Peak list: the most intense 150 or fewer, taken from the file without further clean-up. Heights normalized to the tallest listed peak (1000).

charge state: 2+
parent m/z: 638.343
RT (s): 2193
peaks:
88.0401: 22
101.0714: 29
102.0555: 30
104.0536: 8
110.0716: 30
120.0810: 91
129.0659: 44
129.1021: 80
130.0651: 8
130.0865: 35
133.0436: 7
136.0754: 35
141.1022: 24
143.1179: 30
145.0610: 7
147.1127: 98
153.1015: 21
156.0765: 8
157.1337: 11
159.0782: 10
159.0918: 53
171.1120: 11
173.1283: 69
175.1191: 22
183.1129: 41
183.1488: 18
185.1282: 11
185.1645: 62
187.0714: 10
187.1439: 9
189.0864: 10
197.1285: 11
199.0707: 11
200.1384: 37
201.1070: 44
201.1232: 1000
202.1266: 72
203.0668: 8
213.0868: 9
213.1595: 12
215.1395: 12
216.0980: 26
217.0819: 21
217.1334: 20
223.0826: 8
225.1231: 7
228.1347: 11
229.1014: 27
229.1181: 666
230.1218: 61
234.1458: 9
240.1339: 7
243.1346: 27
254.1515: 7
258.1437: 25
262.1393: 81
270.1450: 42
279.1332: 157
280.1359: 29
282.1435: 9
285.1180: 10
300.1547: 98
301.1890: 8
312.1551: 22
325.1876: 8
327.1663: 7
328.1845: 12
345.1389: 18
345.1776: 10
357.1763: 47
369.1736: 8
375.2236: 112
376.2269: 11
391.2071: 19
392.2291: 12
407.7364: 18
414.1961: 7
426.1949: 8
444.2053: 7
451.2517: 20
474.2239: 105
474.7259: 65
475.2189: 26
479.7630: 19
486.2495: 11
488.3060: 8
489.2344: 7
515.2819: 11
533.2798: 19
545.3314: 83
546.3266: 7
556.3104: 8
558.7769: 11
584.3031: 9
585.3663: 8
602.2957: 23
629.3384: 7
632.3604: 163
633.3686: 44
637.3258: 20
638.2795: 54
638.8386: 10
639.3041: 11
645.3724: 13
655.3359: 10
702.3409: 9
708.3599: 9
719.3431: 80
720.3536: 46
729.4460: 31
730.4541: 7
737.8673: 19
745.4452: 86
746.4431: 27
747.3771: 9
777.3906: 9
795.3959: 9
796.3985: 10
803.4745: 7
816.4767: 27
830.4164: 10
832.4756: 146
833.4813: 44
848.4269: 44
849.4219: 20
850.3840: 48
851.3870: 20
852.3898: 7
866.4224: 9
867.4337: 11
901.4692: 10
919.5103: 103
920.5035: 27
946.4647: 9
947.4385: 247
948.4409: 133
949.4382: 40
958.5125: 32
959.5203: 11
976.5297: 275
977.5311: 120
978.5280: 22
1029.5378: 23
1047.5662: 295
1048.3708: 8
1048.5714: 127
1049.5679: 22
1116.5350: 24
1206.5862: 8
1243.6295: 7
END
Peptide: DLAGSSLSGILDK (99%)
Modified residues: none | Elemental formula: C54H94N14O21 | Calculated monoisotopic mass: 1274.6718 Da | Explained intensity: 62% | Protein: SH3 domain-containing kinase-binding protein 1 (SH3KBP1, Q96B97) | Location: 440-452 | Species: Homo sapiens
Fragment annotation: 88.0401 -> a1, 101.0714 -> int(AG-CO), 129.0659 -> int(AG), 129.1021 -> y1-H2O, 130.0865 -> y1-NH3, 143.1179 -> int(GI-CO), 145.0610 -> int(GS), 147.1127 -> y1, 157.1337 -> int(LA-CO), 171.1120 -> int(GI), 185.1282 -> int(LA), 201.1232 -> a2, 202.1266 -> a2+i, 216.0980 -> int(AGS), 229.1181 -> b2, 230.1218 -> b2+i, 240.1339 -> int(LSG-H2O), 258.1437 -> int(LSG), 262.1393 -> y2, 282.1435 -> b3-H2O, 300.1547 -> b3, 345.1776 -> int(GSSL), 357.1763 -> b4, 375.2236 -> y3, 376.2269 -> y3+i, 407.7364 -> y8-H2O²⁺, 426.1949 -> b5-H2O, 444.2053 -> b5, 451.2517 -> y9-H2O²⁺, 479.7630 -> y10-H2O²⁺, 488.3060 -> y4, 515.2819 -> y11-H2O²⁺, 545.3314 -> y5, 629.3384 -> precursor-H2O²⁺, 632.3604 -> y6, 633.3686 -> y6+i, 745.4452 -> y7, 746.4431 -> y7+i, 832.4756 -> y8, 833.4813 -> y8+i, 901.4692 -> b10, 919.5103 -> y9, 958.5125 -> y10-H2O, 959.5203 -> y10-H2O+i, 976.5297 -> y10, 977.5311 -> y10+i, 978.5280 -> y10+2i, 1047.5662 -> y11, 1048.5714 -> y11+i, 1049.5679 -> y11+2i
Probably mixed in: DLVPMGEWTAR (2+), giving 175.1191 -> y1, 328.1845 -> b3, 533.2798 -> y4, 719.3431 -> y6, 850.3840 -> y7, 947.4385 -> y8

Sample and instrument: The material is from Homo sapiens. Sample conditions: run type: fraction series; strain: Hep3B; material: cells; health: hepatocellular carcinoma; method: Q Exactive, data-dependent LC-MS/MS; fraction: fraction 6. For these spectra the fragmentation method was HCD.